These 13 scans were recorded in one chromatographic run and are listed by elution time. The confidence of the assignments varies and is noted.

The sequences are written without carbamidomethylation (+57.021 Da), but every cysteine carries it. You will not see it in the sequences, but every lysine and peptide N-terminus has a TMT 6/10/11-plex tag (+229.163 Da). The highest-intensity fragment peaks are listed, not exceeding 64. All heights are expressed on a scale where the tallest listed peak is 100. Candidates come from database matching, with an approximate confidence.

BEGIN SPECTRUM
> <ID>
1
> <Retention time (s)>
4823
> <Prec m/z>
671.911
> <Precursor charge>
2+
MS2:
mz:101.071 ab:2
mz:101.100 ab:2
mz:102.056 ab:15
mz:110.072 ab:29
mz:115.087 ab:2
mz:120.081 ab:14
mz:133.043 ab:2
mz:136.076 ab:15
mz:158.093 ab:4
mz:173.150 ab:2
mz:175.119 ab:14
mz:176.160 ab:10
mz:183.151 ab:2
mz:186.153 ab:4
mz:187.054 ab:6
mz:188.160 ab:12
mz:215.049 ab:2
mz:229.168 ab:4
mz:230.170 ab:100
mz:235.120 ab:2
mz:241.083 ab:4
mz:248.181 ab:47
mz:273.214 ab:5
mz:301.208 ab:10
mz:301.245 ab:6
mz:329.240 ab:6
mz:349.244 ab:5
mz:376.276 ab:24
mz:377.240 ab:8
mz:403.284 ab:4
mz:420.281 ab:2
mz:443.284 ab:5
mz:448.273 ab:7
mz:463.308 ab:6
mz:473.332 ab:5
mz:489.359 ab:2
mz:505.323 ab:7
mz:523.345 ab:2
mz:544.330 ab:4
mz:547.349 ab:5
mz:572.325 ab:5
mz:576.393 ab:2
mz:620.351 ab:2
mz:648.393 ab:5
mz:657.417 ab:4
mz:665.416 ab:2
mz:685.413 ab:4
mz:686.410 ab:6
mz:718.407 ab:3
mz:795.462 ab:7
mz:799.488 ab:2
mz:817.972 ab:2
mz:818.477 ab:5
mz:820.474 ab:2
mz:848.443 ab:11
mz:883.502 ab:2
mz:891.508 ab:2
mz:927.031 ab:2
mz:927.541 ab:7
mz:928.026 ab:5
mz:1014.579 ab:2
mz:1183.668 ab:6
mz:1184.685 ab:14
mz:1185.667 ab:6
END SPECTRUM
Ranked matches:
- VNTIYFK, probability 0.80
Peak annotations: 376.28 -> y1 | 523.35 -> y2 | 686.41 -> y3 | 799.49 -> y4 | 1014.58 -> y6 | 329.24 -> b1 | 443.28 -> b2 | 544.33 -> b3 | 657.42 -> b4 | 820.47 -> b5 | 883.50 -> y5-NH3 | 301.25 -> a1 | 120.08 -> immonium F | 136.08 -> immonium Y | 230.17 -> tag ion

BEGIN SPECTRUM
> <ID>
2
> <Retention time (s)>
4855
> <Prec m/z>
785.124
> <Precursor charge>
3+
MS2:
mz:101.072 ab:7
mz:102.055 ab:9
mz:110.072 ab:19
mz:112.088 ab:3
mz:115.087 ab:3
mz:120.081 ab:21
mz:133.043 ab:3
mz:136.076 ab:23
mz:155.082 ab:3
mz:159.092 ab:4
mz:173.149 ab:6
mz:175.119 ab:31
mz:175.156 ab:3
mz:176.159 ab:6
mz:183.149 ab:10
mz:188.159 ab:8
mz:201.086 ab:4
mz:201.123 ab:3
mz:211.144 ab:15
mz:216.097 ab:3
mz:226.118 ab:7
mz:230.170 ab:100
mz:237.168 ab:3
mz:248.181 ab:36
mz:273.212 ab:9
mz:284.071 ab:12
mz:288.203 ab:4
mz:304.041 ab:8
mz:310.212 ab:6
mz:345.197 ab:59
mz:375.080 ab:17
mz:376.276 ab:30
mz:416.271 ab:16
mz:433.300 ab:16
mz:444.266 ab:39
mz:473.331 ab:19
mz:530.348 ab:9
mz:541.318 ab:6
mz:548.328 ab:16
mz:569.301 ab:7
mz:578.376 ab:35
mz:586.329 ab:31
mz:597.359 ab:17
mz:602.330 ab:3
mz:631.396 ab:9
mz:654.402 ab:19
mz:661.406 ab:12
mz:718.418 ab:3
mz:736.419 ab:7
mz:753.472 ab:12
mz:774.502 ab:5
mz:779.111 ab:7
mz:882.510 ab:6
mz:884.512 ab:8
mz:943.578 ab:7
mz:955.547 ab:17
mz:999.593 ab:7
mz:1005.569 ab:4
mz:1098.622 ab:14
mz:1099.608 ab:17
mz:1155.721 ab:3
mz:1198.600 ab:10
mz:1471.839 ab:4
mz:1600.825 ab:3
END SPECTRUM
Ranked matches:
- DVPLVESGGDLVKPGGSLR, probability 0.99
Molecular formula: C98[13C]8H179N25[15N]2O32
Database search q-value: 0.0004
Specificity: one end was not made by the enzyme
Peak annotations: 175.12 -> y1 | 288.20 -> y2 | 586.33 -> y6 | 943.58 -> y7 | 1155.72 -> y9 | 578.38 -> y9(2+) | 1471.84 -> y13 | 736.42 -> y13(2+) | 955.55 -> y17(2+) | 345.20 -> b1 | 444.27 -> b2 | 541.32 -> b3 | 654.40 -> b4 | 753.47 -> b5 | 882.51 -> b6 | 1198.60 -> b10 | 884.51 -> b13(2+) | 569.30 -> y6-NH3 | 416.27 -> a2 | 779.11 -> prec-H2O(3+) | 310.21 -> internal VPL | 102.06 -> immonium E | 112.09 -> immonium R-NH3 | 230.17 -> tag ion

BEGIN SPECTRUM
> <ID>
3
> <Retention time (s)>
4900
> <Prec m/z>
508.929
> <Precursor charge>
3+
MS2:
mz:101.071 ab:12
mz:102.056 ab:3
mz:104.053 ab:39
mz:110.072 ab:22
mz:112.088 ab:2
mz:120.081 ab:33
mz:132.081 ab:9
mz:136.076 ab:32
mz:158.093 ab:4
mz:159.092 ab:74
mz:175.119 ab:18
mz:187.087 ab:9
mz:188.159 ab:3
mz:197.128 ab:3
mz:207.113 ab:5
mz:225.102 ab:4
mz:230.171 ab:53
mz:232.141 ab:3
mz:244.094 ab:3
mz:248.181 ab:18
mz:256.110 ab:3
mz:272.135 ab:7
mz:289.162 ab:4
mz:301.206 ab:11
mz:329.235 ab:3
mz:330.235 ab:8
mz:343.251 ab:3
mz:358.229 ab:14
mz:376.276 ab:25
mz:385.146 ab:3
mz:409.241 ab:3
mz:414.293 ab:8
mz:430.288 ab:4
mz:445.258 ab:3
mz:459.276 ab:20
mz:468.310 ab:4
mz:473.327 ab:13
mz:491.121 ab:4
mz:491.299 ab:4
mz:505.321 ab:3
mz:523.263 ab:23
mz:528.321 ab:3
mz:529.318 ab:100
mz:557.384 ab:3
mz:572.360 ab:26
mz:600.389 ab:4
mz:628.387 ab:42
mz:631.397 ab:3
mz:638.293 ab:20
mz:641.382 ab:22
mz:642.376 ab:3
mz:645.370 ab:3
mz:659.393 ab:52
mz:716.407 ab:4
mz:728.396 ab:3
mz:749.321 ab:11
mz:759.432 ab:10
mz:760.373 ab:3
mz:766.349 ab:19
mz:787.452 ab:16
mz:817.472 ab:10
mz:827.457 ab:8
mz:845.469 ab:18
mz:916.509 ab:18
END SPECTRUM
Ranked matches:
- ALDVMQDSFNR, probability 0.99
Molecular formula: C62[13C]4H106N17[15N]O21S
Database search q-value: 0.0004
Specificity: one end was not made by the enzyme
Peak annotations: 175.12 -> y1 | 289.16 -> y2 | 523.26 -> y4 | 638.29 -> y5 | 766.35 -> y6 | 301.21 -> b1 | 414.29 -> b2 | 529.32 -> b3 | 628.39 -> b4 | 759.43 -> b5 | 158.09 -> y1-NH3 | 272.14 -> y2-NH3 | 749.32 -> y6-NH3 | 600.39 -> a4 | 101.07 -> immonium Q | 104.05 -> immonium M | 112.09 -> immonium R-NH3 | 120.08 -> immonium F | 230.17 -> tag ion

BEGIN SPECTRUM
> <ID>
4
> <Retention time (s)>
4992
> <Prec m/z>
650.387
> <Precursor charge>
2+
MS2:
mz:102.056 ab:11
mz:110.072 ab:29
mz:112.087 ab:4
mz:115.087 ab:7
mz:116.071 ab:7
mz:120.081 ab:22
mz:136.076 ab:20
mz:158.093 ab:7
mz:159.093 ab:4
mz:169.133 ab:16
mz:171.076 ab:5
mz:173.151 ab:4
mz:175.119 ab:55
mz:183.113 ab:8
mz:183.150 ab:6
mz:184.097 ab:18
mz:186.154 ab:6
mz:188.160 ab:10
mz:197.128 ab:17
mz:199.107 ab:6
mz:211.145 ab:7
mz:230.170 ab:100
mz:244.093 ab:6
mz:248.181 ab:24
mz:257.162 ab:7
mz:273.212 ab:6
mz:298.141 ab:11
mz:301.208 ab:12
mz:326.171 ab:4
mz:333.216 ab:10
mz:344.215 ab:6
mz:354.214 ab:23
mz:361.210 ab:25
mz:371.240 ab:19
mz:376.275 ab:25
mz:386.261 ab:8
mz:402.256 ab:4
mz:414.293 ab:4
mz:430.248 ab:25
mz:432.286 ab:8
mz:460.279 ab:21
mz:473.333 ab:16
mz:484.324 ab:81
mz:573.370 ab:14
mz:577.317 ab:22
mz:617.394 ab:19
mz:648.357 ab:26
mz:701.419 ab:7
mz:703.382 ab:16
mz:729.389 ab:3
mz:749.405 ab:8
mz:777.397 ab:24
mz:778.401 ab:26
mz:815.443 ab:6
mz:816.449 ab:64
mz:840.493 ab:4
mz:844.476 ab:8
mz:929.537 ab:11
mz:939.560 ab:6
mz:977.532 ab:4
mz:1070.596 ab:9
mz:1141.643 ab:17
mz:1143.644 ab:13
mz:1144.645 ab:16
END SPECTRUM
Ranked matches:
- MVLQDIPVR, probability 0.99
Molecular formula: C55[13C]4H103N14[15N]O15S
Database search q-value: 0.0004
Specificity: one end was not made by the enzyme
Peak annotations: 175.12 -> y1 | 371.24 -> y3 | 484.32 -> y4 | 840.49 -> y7 | 939.56 -> y8 | 361.21 -> b1 | 460.28 -> b2 | 701.42 -> b4 | 816.45 -> b5 | 929.54 -> b6 | 158.09 -> y1-NH3 | 257.16 -> y2-NH3 | 354.21 -> y3-NH3 | 333.22 -> a1 | 432.29 -> a2 | 326.17 -> internal DIP | 112.09 -> immonium R-NH3 | 230.17 -> tag ion

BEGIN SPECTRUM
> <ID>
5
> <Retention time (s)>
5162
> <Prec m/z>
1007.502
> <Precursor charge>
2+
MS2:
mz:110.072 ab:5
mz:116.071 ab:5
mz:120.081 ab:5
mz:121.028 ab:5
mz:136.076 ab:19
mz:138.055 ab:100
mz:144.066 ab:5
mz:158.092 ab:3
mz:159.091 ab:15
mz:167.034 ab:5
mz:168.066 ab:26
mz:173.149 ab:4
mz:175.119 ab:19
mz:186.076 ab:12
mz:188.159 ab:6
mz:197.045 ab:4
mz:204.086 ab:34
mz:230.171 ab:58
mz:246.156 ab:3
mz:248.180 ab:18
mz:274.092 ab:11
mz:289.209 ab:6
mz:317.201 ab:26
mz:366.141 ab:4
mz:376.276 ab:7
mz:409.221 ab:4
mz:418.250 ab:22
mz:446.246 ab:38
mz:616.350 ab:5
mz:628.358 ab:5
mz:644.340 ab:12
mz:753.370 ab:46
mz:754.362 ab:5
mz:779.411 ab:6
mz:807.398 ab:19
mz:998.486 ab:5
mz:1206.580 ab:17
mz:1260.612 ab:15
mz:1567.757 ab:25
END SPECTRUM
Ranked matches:
- SEPTYPAAVDWSAYAR selected as M+1, probability 0.99
Molecular formula: C89[13C]4H134N21[15N]O28
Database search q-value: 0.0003
Peak annotations: 175.12 -> y1 | 246.16 -> y2 | 409.22 -> y3 | 753.37 -> y6 | 1206.58 -> y11 | 1567.76 -> y14 | 317.20 -> b1 | 446.25 -> b2 | 644.34 -> b4 | 807.40 -> b5 | 1260.61 -> b10 | 158.09 -> y1-NH3 | 289.21 -> a1 | 418.25 -> a2 | 616.35 -> a4 | 779.41 -> a5 | 998.49 -> prec-NH3(2+) | 136.08 -> immonium Y | 159.09 -> immonium W | 230.17 -> tag ion

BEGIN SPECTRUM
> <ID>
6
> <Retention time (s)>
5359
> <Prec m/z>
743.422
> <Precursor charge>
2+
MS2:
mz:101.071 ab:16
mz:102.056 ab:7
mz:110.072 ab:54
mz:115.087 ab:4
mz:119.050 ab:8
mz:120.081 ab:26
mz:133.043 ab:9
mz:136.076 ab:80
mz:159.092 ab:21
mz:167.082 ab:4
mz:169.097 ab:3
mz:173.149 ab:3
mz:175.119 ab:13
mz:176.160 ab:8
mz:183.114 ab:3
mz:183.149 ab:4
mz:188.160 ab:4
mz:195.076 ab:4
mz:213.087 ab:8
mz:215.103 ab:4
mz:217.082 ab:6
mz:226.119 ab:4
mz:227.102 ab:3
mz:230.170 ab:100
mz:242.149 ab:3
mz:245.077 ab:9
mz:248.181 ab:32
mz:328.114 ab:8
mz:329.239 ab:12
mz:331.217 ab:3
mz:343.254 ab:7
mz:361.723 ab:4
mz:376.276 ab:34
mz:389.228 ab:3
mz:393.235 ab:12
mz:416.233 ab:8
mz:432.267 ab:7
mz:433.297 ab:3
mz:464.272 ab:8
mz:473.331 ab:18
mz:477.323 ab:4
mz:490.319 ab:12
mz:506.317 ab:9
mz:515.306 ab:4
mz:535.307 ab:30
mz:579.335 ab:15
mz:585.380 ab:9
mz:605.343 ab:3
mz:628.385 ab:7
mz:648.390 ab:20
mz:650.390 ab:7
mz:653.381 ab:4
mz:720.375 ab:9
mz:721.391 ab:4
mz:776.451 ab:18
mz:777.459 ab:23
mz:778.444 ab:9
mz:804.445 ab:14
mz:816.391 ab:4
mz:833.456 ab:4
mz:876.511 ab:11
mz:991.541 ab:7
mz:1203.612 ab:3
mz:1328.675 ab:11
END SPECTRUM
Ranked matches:
- YLFLN(deam)DNK, probability 0.90
Molecular formula: C64[13C]8H110N12[15N]2O19
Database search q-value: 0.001
Peak annotations: 376.28 -> y1 | 490.32 -> y2 | 605.34 -> y3 | 720.38 -> y4 | 833.46 -> y5 | 393.24 -> b1 | 506.32 -> b2 | 653.38 -> b3 | 120.08 -> immonium F | 136.08 -> immonium Y | 230.17 -> tag ion

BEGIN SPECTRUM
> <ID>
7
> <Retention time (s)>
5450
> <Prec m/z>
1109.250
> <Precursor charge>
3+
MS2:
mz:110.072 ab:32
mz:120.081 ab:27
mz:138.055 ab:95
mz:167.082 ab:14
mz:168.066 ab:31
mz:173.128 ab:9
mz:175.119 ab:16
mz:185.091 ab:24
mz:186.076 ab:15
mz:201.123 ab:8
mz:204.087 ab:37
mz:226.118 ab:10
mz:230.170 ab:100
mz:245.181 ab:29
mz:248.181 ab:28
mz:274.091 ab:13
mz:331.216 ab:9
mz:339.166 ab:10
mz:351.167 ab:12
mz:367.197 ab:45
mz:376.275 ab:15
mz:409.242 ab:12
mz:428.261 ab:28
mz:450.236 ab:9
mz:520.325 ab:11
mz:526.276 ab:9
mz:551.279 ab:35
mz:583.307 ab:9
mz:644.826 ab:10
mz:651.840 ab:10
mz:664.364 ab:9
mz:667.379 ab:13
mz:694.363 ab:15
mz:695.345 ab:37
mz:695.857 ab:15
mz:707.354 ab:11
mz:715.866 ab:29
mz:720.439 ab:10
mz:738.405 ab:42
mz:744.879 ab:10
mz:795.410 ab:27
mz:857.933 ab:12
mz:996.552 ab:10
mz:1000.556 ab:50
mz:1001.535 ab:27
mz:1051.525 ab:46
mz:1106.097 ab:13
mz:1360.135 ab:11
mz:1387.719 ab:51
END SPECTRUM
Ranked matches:
- SHELQLNNHQVQGLEEELEFSLGSK selected as M+2, probability 0.90
Molecular formula: C139[13C]8H233N37[15N]2O48
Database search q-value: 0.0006
Peak annotations: 376.28 -> y1 | 520.33 -> y3 | 720.44 -> y5 | 996.55 -> y7 | 583.31 -> b3 | 651.84 -> b9(2+) | 715.87 -> b10(2+) | 857.93 -> b13(2+) | 707.35 -> b10-NH3(2+) | 110.07 -> immonium H | 120.08 -> immonium F | 230.17 -> tag ion

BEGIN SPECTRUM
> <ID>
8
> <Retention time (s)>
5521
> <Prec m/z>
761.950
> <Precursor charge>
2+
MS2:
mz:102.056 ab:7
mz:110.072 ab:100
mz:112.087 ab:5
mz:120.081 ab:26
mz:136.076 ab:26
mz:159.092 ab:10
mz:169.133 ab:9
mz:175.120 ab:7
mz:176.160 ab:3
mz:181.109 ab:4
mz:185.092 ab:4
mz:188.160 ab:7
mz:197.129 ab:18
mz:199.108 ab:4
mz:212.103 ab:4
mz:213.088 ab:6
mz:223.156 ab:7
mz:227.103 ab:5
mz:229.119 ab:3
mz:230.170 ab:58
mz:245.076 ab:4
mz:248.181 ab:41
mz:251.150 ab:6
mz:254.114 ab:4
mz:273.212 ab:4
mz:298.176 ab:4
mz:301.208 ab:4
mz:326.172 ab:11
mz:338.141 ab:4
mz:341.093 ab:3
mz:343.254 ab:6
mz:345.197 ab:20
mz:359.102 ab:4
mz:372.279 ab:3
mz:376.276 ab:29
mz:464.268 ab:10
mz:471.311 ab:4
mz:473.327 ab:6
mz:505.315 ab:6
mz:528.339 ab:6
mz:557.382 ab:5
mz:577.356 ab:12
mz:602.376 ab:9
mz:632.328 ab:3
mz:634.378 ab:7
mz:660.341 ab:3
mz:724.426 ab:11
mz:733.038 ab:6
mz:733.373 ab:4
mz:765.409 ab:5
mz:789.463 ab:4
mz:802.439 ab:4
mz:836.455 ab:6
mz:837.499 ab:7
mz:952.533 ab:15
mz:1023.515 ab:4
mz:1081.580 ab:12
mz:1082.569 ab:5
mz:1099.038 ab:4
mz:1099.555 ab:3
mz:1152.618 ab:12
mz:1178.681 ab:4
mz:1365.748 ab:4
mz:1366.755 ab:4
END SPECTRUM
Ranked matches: unknown

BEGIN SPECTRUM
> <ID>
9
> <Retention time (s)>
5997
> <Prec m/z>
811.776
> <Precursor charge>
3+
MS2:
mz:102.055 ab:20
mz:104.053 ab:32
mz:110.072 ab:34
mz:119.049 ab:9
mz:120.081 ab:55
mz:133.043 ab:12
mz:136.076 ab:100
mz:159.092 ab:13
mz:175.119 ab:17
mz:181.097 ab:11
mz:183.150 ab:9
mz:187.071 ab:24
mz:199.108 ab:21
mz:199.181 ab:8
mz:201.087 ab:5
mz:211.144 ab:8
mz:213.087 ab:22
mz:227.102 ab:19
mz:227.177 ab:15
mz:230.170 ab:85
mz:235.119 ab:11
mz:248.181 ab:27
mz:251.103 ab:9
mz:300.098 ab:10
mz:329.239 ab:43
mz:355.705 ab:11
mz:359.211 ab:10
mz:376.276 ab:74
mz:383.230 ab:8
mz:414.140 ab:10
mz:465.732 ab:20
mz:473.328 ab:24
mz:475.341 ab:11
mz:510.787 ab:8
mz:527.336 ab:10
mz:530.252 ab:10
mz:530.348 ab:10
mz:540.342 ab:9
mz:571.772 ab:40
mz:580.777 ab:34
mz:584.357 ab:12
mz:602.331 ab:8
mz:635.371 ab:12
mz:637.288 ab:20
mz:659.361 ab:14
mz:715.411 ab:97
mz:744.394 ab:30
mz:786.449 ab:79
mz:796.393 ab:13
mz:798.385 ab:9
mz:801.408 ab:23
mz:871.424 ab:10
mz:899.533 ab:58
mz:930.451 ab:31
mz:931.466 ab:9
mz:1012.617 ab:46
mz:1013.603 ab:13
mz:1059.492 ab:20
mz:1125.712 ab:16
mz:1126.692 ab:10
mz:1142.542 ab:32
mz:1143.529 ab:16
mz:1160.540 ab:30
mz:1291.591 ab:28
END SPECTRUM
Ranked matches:
- VPTGCGEQ(deam)TM(ox)ILLAPTLAASR selected as M+1, probability 0.90
Molecular formula: C101[13C]4H179N26[15N]O34S2
Peak annotations: 175.12 -> y1 | 715.41 -> y7 | 786.45 -> y8 | 899.53 -> y9 | 1012.62 -> y10 | 1125.71 -> y11 | 329.24 -> b1 | 527.34 -> b3 | 584.36 -> b4 | 744.39 -> b5 | 801.41 -> b6 | 930.45 -> b7 | 1059.49 -> b8 | 1160.54 -> b9 | 1142.54 -> b9-H2O | 1143.53 -> b9-NH3 | 383.23 -> internal LAPT | 102.06 -> immonium E | 104.05 -> immonium M | 133.04 -> immonium C(cam) | 230.17 -> tag ion

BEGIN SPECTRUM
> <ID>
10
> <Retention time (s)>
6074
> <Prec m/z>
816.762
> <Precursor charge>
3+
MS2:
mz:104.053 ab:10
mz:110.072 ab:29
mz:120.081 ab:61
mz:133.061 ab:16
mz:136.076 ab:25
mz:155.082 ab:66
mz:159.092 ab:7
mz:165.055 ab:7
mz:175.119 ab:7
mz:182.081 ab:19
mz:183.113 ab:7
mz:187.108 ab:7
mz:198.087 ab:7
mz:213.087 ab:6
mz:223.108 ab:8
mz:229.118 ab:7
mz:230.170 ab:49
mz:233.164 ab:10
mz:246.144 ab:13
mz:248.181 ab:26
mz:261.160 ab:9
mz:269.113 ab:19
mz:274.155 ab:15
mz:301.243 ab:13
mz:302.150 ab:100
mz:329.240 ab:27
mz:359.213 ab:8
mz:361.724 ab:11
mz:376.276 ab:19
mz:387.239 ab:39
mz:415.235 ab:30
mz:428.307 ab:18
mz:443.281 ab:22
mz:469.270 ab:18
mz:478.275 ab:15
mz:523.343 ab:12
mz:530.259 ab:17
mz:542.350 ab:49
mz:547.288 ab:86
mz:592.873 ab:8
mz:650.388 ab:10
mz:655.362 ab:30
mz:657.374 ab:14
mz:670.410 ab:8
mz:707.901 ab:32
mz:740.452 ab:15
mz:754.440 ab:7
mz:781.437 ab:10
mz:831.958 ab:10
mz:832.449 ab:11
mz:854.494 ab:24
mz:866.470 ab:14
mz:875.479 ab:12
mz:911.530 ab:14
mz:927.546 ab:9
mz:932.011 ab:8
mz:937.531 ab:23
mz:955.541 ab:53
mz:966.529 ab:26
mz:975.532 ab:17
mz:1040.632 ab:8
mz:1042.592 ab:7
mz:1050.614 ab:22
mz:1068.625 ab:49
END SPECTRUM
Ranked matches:
- ELANLGKDDFTSLSMVSY, probability 0.99
Molecular formula: C103[13C]8H176N22[15N]2O35S
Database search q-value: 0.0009
Specificity: one end was not made by the enzyme
Peak annotations: 182.08 -> y1 | 269.11 -> y2 | 359.21 -> b1 | 657.37 -> b4 | 592.87 -> b7(2+) | 650.39 -> b8(2+) | 707.90 -> b9(2+) | 781.44 -> b10(2+) | 831.96 -> b11(2+) | 875.48 -> b12(2+) | 932.01 -> b13(2+) | 975.53 -> b14(2+) | 866.47 -> b12-H2O(2+) | 966.53 -> b14-H2O(2+) | 104.05 -> immonium M | 120.08 -> immonium F | 136.08 -> immonium Y | 230.17 -> tag ion

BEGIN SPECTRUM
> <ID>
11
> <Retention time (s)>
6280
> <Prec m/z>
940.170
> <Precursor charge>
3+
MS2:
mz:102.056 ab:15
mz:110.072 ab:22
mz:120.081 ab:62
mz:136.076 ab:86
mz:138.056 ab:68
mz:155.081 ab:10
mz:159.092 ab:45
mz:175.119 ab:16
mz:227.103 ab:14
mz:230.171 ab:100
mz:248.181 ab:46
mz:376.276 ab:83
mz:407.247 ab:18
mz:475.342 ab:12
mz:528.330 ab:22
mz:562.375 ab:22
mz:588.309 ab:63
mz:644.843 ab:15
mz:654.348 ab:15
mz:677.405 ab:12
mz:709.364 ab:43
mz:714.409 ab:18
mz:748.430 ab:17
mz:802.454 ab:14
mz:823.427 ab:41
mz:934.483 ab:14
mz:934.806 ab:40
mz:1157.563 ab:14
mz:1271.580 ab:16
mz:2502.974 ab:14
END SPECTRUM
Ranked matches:
- GLQWVTYVTSGGYTYYADSVK selected as M+2, probability 0.90
Molecular formula: C126[13C]8H196N26[15N]2O38
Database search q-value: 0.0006
Peak annotations: 376.28 -> y1 | 475.34 -> y2 | 562.38 -> y3 | 677.41 -> y4 | 748.43 -> y5 | 588.31 -> y8(2+) | 528.33 -> b3 | 714.41 -> b4 | 136.08 -> immonium Y | 159.09 -> immonium W | 230.17 -> tag ion

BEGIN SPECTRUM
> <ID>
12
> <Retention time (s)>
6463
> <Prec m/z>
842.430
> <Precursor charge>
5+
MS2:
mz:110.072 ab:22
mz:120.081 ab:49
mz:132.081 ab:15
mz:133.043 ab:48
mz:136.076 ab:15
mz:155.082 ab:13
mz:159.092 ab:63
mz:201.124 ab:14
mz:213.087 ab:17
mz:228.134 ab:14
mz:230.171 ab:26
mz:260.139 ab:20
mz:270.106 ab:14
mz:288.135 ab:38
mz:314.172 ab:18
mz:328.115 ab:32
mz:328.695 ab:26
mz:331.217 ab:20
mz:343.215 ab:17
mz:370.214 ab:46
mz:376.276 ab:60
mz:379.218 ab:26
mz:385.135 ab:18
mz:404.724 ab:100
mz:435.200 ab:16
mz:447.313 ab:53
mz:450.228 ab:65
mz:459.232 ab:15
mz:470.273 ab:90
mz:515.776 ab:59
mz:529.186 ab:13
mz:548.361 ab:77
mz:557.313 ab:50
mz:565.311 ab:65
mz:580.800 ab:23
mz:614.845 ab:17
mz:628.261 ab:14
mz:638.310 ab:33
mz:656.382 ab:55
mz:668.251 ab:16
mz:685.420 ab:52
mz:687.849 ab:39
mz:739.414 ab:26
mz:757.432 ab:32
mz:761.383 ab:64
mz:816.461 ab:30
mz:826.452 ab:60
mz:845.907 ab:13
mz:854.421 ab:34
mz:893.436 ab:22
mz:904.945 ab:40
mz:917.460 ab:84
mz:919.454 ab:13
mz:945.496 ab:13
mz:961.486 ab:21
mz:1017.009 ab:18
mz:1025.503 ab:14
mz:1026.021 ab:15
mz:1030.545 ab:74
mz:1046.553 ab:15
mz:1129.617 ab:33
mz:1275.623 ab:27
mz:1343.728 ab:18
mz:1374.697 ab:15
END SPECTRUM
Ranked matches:
- TPEVTCLVVDLGP(ox)DDSNVQITWFVDNTEMHTAK selected as M+2, probability 0.90
Molecular formula: C178[13C]8H291N43[15N]2O61S2
Peak annotations: 376.28 -> y1 | 447.31 -> y2 | 548.36 -> y3 | 685.42 -> y4 | 343.22 -> y4(2+) | 816.46 -> y5 | 945.50 -> y6 | 1046.55 -> y7 | 580.80 -> y8(2+) | 1275.62 -> y9 | 638.31 -> y9(2+) | 1374.70 -> y10 | 687.85 -> y10(2+) | 761.38 -> y11(2+) | 854.42 -> y12(2+) | 904.95 -> y13(2+) | 961.49 -> y14(2+) | 331.22 -> b1 | 557.31 -> b3 | 656.38 -> b4 | 757.43 -> b5 | 917.46 -> b6 | 1030.55 -> b7 | 1129.62 -> b8 | 845.91 -> y12-NH3(2+) | 1017.01 -> y15-NH3(2+) | 739.41 -> b5-H2O | 201.12 -> internal VT | 228.13 -> internal VQ | 260.14 -> internal TW-CO | 288.14 -> internal TW | 314.17 -> internal VVD | 435.20 -> internal TWF | 110.07 -> immonium H | 120.08 -> immonium F | 133.04 -> immonium C(cam) | 159.09 -> immonium W | 230.17 -> tag ion

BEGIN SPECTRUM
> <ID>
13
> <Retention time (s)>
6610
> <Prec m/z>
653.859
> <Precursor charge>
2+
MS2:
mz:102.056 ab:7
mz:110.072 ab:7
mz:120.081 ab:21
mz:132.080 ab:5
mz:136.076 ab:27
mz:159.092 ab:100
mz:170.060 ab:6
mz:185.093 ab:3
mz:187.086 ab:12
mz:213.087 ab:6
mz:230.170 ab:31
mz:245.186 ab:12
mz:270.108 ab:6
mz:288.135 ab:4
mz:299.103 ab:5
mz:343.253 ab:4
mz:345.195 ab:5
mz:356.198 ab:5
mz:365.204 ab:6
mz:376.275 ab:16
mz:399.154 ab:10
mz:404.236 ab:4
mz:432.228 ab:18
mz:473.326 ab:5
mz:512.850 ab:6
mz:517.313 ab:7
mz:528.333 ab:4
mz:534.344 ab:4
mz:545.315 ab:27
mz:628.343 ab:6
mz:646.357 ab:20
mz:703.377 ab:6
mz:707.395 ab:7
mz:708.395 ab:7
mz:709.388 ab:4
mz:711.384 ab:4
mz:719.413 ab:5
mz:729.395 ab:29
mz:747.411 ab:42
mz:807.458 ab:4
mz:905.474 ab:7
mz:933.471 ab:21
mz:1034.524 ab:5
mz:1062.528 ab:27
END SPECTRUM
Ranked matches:
- DSITTWEIL, probability 0.99
Molecular formula: C57[13C]4H96N11[15N]O19
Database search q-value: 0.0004
Specificity: one end was not made by the enzyme
Peak annotations: 245.19 -> y2 | 345.20 -> b1 | 432.23 -> b2 | 545.32 -> b3 | 646.36 -> b4 | 747.41 -> b5 | 933.47 -> b6 | 1062.53 -> b7 | 628.34 -> b4-H2O | 729.40 -> b5-H2O | 404.24 -> a2 | 517.31 -> a3 | 719.41 -> a5 | 288.14 -> internal TW | 102.06 -> immonium E | 159.09 -> immonium W | 230.17 -> tag ion

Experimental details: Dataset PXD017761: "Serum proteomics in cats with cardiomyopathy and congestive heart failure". Organism(s): Felis catus. Sample conditions: material: serum. Peptides were generated by digestion with trypsin. Instrument: Q Exactive.